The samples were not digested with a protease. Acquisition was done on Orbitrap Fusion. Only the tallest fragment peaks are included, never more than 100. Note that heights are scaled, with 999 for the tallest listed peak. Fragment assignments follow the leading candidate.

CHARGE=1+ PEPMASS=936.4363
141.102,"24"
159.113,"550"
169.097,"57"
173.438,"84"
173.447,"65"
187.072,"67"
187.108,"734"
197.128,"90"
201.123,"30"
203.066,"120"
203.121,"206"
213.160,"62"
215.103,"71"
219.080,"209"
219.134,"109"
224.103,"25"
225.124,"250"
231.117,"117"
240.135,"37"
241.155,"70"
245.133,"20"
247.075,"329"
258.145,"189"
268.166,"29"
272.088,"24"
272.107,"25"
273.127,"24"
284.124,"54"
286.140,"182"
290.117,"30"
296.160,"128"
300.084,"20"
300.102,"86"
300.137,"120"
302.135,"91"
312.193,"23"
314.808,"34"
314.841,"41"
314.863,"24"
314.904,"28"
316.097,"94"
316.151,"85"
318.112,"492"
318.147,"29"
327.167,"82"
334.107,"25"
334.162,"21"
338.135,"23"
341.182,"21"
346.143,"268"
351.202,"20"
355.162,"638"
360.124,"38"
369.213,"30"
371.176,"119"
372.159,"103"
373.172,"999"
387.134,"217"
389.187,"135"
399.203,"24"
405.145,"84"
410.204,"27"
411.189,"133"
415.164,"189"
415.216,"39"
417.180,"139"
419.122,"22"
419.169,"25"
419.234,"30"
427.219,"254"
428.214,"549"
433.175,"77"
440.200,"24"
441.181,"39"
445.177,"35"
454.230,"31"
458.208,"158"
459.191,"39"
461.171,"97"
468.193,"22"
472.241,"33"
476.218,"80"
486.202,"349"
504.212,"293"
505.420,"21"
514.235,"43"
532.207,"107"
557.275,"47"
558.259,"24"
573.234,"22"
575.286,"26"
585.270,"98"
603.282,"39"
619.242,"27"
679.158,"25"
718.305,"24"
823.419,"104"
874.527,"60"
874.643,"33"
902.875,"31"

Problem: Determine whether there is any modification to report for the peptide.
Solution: Modifications to report: none.

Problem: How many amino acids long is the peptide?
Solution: Length: 9 residues.

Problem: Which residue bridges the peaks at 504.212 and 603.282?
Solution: Taking the difference yields 99.070, in agreement with valine (V), residue mass 99.068.

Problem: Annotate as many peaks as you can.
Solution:
- y2 +SI, 219.134
- y3 +D, 334.162
- b2 +SV, 187.108
- b3 +A, 258.145
- b4 +D, 373.172
- b5 +M, 504.212
- b6 +V, 603.282
- b7 +D, 718.305
- y2-H2O, 201.123
- y3-H2O, 316.151
- y4-H2O, 415.216
- b4-H2O, 355.162
- b5-H2O, 486.202
- b6-H2O, 585.270
- a2, 159.113
- a5, 476.218
- a6, 575.286
- int VDS-H2O, 284.124
- int VAD, 286.140
- int VDS, 302.135
- int ADM, 318.112
- int DMV, 346.143
- int VADM, 417.180
- int MVDS, 433.175
- int DMVD, 461.171

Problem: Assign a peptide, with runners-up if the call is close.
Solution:
  SVADMVDSI | confident, 99%